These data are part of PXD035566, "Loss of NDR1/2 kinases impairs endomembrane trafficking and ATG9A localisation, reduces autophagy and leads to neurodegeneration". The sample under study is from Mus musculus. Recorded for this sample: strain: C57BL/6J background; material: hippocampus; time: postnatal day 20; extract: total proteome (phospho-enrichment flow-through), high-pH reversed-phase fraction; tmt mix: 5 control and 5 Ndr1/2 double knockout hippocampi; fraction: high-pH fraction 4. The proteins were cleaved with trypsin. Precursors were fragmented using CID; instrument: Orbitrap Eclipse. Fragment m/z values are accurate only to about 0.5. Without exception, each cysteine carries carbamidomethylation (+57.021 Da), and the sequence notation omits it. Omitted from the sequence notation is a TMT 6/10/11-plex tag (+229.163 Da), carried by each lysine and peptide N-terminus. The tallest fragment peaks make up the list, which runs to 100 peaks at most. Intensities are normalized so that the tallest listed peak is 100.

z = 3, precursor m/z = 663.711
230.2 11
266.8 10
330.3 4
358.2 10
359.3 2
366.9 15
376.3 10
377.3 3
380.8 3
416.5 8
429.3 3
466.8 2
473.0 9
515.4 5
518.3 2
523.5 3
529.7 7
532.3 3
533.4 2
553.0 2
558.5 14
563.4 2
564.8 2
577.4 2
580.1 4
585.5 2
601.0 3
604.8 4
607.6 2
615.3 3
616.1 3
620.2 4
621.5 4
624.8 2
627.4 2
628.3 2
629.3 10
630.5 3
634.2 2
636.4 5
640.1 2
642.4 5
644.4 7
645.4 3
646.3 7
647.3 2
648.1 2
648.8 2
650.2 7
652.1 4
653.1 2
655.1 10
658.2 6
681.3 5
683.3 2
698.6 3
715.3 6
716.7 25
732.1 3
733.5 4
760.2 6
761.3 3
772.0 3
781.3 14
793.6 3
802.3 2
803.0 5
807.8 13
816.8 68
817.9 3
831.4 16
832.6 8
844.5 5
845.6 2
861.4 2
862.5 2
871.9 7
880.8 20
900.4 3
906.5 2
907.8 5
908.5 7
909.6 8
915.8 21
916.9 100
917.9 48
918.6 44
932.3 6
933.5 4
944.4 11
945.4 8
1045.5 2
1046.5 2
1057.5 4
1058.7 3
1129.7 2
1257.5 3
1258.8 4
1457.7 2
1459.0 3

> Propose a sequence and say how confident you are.
1. QAEAMALLAEAERK, 0.99

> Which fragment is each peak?
376.3 y1
532.3 y2
266.8 y2 2+
366.9 y4 2+
1045.5 y7
716.7 y11 2+
781.3 y12 2+
816.8 y13 2+
358.2 b1
429.3 b2
558.5 b3
629.3 b4
831.4 b6
416.5 b6 2+
944.4 b7
473.0 b7 2+
1057.5 b8
1457.7 b12
644.4 y3-NH3
844.5 y5-NH3
330.3 a1
807.8 b13 2+ or y13-H2O 2+
359.3 b1 isotope
377.3 y1 isotope
630.5 b4 isotope
645.4 y3-NH3 isotope
845.6 y5-NH3 isotope
945.4 b7 isotope

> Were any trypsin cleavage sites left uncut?
1 missed: after R13.

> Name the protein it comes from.
Alpha-soluble NSF attachment protein (Napa, Q9DB05), residues 7 to 20.

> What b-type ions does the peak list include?
b1, b2, b3, b4, b6, b7, b8 and b12.

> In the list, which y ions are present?
y1, y2, y4, y7, y11, y12 and y13.